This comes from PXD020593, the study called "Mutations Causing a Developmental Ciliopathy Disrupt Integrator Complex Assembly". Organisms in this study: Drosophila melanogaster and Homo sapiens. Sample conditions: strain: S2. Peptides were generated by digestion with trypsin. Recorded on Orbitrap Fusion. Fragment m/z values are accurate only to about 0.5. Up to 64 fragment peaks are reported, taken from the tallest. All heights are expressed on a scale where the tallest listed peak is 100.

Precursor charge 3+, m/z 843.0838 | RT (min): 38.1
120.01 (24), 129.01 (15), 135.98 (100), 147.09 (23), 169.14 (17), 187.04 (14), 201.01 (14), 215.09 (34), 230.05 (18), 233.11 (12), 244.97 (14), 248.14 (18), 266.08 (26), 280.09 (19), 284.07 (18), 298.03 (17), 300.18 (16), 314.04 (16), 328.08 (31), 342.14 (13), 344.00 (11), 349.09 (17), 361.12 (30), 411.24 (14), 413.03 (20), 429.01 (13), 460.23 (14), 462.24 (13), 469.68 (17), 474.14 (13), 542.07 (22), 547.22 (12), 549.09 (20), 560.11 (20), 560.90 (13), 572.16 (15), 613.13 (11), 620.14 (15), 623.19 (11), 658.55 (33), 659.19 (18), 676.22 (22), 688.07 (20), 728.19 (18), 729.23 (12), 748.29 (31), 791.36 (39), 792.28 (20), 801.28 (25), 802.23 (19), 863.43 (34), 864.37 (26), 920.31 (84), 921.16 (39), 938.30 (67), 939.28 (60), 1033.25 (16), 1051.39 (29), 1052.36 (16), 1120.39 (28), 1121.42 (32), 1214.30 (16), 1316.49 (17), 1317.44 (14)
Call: VAELEADILDDEYLFDESVLTK - confident
PTMs: none; Molecular formula: C113H175N23O42; Calculated monoisotopic mass: 2526.2265 Da; Precursor mass error: +1.2 ppm; Matched intensity: 46%; Protein: RNA helicase (l(2)37Cb, Q9VIZ3); Protein's organism: Drosophila melanogaster; Observed mass: 2526.230 Da; Order not shown by the fragments: V1-L4, I8-Y13
Marked peaks: 147.09 y(1)+ | 248.14 y(2)+ | 361.12 y(3)+ | 460.23 y(4)+ | 547.22 y(5)+ | 676.22 y(6)+ | 791.36 y(7)+ | 938.30 y(8)+ | 469.68 y(8)++ | 1051.39 y(9)+ | 413.03 b(4)+ | 542.07 b(5)+ | 613.13 b(6)+ | 728.19 b(7)+ | 129.01 y(1)-H2O+ | 230.05 y(2)-H2O+ | 659.19 y(6)-NH3+ | 920.31 y(8)-H2O+ | 1214.30 y(21)++ or y(10)+ | 120.01 immonium F | 135.98 immonium Y | 792.28 y(7)+ isotope | 921.16 y(8)-H2O+ isotope | 1052.36 y(9)+ isotope